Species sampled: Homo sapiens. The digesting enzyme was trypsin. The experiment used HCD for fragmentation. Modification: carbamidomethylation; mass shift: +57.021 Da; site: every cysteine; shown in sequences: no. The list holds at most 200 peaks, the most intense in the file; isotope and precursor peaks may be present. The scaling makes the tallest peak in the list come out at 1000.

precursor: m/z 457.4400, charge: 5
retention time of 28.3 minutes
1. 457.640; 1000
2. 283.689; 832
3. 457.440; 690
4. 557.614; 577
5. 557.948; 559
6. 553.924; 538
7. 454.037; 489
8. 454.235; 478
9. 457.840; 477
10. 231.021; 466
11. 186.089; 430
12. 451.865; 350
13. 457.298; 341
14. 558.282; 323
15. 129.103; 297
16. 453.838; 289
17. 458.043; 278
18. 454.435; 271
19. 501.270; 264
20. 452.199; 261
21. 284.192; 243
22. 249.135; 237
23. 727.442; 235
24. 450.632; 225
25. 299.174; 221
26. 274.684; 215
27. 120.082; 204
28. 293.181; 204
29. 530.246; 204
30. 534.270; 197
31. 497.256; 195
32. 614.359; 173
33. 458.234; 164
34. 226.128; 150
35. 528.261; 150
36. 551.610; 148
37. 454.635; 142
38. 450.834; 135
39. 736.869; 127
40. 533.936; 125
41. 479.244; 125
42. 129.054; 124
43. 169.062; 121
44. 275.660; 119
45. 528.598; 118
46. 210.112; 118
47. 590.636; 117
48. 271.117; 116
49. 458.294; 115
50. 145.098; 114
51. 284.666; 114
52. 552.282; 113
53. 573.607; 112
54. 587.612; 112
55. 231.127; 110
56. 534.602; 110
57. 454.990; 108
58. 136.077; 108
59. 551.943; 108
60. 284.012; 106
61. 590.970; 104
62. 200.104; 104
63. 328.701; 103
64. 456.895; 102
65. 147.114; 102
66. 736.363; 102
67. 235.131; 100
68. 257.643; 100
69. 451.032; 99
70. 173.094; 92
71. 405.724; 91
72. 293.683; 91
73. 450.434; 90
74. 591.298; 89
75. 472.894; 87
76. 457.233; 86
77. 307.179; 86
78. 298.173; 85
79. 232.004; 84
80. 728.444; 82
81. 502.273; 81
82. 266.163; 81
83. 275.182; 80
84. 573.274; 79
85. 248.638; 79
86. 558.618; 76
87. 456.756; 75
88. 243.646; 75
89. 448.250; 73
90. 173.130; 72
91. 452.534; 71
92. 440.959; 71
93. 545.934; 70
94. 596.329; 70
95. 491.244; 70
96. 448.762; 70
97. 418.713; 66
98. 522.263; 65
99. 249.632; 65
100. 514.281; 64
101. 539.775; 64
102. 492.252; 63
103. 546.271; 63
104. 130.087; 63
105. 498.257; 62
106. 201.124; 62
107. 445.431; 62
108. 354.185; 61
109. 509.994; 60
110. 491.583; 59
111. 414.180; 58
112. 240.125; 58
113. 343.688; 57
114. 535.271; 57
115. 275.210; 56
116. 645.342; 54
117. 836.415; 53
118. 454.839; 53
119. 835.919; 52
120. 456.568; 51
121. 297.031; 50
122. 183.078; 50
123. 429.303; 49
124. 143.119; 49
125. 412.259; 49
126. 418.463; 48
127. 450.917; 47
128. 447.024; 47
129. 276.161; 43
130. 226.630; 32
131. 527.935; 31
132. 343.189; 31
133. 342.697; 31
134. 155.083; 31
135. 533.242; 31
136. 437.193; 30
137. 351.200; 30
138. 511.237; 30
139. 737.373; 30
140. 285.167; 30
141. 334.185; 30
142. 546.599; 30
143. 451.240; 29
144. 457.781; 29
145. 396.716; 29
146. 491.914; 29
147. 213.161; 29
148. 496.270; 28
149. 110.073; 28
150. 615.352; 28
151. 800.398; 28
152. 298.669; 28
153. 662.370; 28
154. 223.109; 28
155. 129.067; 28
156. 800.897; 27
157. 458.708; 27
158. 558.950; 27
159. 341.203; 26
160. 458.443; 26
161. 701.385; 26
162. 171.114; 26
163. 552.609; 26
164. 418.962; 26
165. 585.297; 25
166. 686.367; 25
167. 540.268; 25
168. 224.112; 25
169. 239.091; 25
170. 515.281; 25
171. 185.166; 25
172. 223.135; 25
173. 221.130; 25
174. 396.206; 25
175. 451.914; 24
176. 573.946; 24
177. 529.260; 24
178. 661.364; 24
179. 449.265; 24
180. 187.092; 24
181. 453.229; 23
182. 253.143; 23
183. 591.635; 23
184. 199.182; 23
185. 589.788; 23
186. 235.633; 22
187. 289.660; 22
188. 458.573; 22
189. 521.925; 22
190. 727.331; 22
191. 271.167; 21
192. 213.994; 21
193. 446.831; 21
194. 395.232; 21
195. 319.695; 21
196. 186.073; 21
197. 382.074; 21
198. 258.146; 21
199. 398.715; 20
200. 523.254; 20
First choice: KHFTVAQNERFDEDYKKK [firm]
Chemical formula: C102H155N29O31
Theoretical neutral mass: 2282.1444 Da
Intensity explained: 47%
Organism: Homo sapiens
Precursor neutral mass: 2282.164 Da
Assigned peaks:
110.073: imm. H
120.082: imm. F
129.103: y1-H2O
130.087: y1-NH3
136.077: imm. Y
147.114: y1
248.638: b4-H2O^2+
249.135: b2-NH3
257.643: b4^2+
258.146: b4^2+ M+1
266.163: b2
275.210: y2
283.689: y4^2+
284.192: y4^2+ M+1
298.173: b5-H2O^2+
299.174: int VAQ
307.179: b5^2+
334.185: b6-NH3^2+
341.203: y5^2+
342.697: b6^2+
396.206: b3-NH3
396.716: y6-H2O^2+
405.724: y6^2+
453.229: y10^3+
453.838: parent-H2O^5+
454.037: parent-NH3^5+
454.235: y7-H2O^2+
457.440: parent^5+
457.640: parent^5+ M+1
457.840: parent^5+ M+2
458.043: parent^5+ M+3
491.244: y11^3+
491.583: y11^3+ M+1
491.914: y11^3+ M+2
496.270: b4-H2O
497.256: b4-NH3
498.257: b4-NH3 M+1
514.281: b4
515.281: b4 M+1
533.936: y12^3+
534.270: y12^3+ M+1
534.602: y12^3+ M+2
557.614: y13^3+
557.948: y13^3+ M+1
558.282: y13^3+ M+2
558.618: y13^3+ M+3
573.274: b14^3+
573.607: b14^3+ M+1
573.946: b14^3+ M+2
590.636: y14^3+
590.970: y14^3+ M+1
596.329: b5-NH3
736.363: y11^2+
736.869: y11^2+ M+1
737.373: y11^2+ M+2
800.398: y12^2+
800.897: y12^2+ M+1
835.919: y13^2+
836.415: y13^2+ M+1